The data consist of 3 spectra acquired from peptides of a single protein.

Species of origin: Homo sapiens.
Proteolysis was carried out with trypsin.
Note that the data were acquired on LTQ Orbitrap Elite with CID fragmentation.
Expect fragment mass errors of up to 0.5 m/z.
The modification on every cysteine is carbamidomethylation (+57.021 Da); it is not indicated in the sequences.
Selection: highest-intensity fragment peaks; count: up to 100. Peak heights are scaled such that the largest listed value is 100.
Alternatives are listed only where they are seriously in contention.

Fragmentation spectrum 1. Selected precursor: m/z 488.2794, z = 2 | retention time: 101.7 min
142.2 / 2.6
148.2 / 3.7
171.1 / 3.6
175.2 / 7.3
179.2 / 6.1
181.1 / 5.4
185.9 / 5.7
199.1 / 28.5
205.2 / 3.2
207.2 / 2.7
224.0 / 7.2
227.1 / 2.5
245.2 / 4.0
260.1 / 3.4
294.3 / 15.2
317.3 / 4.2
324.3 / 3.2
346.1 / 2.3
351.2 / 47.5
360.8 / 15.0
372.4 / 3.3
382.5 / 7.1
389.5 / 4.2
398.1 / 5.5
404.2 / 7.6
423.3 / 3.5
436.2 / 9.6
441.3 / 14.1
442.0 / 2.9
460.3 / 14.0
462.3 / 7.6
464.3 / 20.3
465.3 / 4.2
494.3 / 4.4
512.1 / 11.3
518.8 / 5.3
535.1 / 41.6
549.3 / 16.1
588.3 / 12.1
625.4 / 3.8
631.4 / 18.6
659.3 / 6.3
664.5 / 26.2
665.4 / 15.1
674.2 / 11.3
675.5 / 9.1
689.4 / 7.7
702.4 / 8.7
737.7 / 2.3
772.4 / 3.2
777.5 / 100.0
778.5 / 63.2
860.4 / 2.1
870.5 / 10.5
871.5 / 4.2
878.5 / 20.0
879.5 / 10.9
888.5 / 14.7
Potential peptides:
  PTLEALFGK | very high
Peak annotations:
* 171.1 = a2
* 181.1 = b2-18
* 199.1 = b2
* 294.3 = b3-18
* 351.2 = y3
* 423.3 = b4-18
* 441.3 = b4
* 464.3 = y4
* 465.3 = y4 iso1
* 494.3 = b5-18
* 512.1 = b5
* 535.1 = y5
* 625.4 = b6
* 664.5 = y6
* 772.4 = b7
* 777.5 = y7
* 778.5 = y7 iso1
* 878.5 = y8
* 879.5 = y8 iso1

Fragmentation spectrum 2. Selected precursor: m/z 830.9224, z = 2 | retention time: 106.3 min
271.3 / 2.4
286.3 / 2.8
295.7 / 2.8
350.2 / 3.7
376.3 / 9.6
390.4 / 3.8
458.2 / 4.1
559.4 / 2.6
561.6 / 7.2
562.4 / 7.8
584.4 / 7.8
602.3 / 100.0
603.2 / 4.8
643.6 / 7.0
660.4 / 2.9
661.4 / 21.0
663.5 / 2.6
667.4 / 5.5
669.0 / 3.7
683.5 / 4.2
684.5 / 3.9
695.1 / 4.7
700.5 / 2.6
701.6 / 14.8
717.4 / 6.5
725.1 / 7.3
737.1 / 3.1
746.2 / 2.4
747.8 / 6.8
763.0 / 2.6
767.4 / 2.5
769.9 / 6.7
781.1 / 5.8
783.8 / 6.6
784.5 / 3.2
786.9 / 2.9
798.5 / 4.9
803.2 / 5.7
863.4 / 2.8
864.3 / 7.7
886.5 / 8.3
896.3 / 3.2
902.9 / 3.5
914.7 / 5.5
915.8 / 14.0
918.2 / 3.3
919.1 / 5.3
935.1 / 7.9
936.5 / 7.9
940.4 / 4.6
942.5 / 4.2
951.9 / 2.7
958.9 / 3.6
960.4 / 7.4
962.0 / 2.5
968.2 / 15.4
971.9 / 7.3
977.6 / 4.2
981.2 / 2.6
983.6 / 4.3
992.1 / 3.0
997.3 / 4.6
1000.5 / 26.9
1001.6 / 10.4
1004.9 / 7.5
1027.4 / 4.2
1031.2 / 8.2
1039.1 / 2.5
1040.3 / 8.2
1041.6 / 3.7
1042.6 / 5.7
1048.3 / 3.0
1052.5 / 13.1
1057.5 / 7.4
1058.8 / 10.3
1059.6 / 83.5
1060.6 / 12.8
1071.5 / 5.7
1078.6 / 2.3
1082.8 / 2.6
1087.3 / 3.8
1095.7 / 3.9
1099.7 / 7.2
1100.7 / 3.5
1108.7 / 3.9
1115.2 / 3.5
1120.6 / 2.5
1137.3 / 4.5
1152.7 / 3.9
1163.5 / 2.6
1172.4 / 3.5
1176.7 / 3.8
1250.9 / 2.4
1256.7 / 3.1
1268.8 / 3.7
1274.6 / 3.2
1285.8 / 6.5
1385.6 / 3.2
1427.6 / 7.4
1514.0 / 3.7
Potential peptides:
  (fo)-ALYWVNGQVPDGVSK | high
Peak annotations:
* 376.3 = b3
* 390.4 = y4
* 562.4 = b4
* 584.4 = y6-18
* 602.3 = y6
* 603.2 = y6 iso1
* 661.4 = b5
* 683.5 = y7-18
* 701.6 = y7
* 886.5 = y9
* 942.5 = b8-18
* 960.4 = b8
* 1000.5 = y10
* 1001.6 = y10 iso1
* 1041.6 = b9-18
* 1042.6 = b9-17
* 1059.6 = b9
* 1060.6 = b9 iso1
* 1099.7 = y11
* 1100.7 = y11 iso1
* 1285.8 = y12

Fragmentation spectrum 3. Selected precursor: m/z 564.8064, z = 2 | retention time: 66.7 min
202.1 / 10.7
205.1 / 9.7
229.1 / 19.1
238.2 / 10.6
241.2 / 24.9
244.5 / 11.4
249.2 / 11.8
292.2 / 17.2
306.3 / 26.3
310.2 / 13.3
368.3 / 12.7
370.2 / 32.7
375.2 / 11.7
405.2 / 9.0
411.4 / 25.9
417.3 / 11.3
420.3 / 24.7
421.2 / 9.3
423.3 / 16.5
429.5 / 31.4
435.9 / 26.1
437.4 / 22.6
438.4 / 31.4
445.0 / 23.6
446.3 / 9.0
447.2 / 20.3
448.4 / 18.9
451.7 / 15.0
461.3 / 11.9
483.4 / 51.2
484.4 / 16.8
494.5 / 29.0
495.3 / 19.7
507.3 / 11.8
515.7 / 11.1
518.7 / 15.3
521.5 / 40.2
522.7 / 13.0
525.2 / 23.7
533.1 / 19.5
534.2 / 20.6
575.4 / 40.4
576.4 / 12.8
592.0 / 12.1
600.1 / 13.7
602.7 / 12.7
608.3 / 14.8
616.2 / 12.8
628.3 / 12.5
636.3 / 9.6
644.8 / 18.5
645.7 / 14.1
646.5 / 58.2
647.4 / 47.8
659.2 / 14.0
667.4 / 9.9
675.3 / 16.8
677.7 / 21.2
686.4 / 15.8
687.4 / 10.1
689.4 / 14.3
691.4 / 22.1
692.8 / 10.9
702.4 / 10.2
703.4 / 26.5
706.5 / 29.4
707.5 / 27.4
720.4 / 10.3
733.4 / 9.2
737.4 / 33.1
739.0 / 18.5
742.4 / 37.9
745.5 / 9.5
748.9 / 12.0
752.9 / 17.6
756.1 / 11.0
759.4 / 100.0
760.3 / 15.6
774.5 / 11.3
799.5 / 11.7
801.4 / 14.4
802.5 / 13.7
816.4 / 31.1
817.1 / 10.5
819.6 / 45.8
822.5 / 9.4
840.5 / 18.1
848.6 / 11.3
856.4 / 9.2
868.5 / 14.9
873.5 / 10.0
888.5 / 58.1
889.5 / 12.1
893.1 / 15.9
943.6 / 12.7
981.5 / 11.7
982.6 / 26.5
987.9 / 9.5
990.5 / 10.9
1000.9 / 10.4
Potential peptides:
  (fo)-LVELAHQYK | high
Peak annotations:
* 241.2 = b2
* 310.2 = y2
* 370.2 = b3
* 420.3 = y3-18
* 421.2 = y3-18 iso1
* 438.4 = y3
* 483.4 = b4
* 484.4 = b4 iso1
* 575.4 = y4
* 576.4 = y4 iso1
* 646.5 = y5
* 691.4 = b6
* 759.4 = y6
* 760.3 = y6 iso1
* 819.6 = b7
* 888.5 = y7
* 889.5 = y7 iso1
* 982.6 = b8

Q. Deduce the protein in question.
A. Apolipoprotein B-100 (APOB, P04114).